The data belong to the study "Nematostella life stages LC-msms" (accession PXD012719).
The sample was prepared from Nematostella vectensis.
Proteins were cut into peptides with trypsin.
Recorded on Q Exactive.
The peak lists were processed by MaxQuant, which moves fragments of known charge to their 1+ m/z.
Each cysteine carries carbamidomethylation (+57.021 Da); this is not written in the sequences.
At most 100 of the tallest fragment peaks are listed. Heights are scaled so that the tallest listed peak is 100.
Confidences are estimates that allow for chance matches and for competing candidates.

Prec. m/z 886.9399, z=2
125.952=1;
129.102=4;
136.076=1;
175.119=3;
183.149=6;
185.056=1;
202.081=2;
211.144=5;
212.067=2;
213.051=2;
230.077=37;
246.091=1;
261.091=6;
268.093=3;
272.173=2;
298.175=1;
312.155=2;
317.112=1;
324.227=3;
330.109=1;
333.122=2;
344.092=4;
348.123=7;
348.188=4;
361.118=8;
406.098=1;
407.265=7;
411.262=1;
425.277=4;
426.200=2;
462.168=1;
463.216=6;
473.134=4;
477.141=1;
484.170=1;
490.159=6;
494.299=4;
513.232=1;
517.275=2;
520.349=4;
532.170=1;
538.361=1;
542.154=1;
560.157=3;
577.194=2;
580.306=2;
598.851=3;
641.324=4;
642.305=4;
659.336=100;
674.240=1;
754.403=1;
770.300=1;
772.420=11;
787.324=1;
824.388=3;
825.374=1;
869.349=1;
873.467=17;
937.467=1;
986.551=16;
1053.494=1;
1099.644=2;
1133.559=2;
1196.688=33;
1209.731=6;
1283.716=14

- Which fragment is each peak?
  129.102 [y1-H2O+], 183.149 [int(PI-CO)], 202.081 [a2+], 211.144 [int(PI)], 212.067 [b2-H2O+], 213.051 [b2-NH3+], 230.077 [b2+], 246.091 [int(NM)], 261.091 [int(ME)], 298.175 [int(SPI)], 312.155 [int(PVD)], 324.227 [int(PIL)], 333.122 [a3+], 344.092 [b3-NH3+], 348.123 [int(MES)], 348.188 [y3+], 361.118 [b3+], 411.262 [int(SPIL)], 425.277 [int(PILT)], 426.200 [int(PVDN)], 462.168 [a4+], 463.216 [y4+], 473.134 [b4-NH3+], 490.159 [b4+], 513.232 [int(PVDNS)], 538.361 [int(PILTI)], 577.194 [b5+], 598.851 [y11++], 641.324 [y6-H2O+], 642.305 [y6-NH3+], 659.336 [y6+], 674.240 [b6+], 754.403 [y7-H2O+], 770.300 [b7-NH3+], 772.420 [y7+], 787.324 [b7+], 873.467 [y8+], 986.551 [y9+], 1099.644 [y10+], 1196.688 [y11+], 1283.716 [y12+]

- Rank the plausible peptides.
  DNMESPILTIPVDNSK
Match confidence: confident, 99%
Other contenders: -

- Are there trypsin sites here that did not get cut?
  No.

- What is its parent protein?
  Eukaryotic translation initiation factor 3 subunit I (v1g239264, A7RM20), residues 129 to 144.

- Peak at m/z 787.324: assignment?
  Peak m/z 787.324 -> b7+: the first 7 residues (DNMESPI), charge 1+.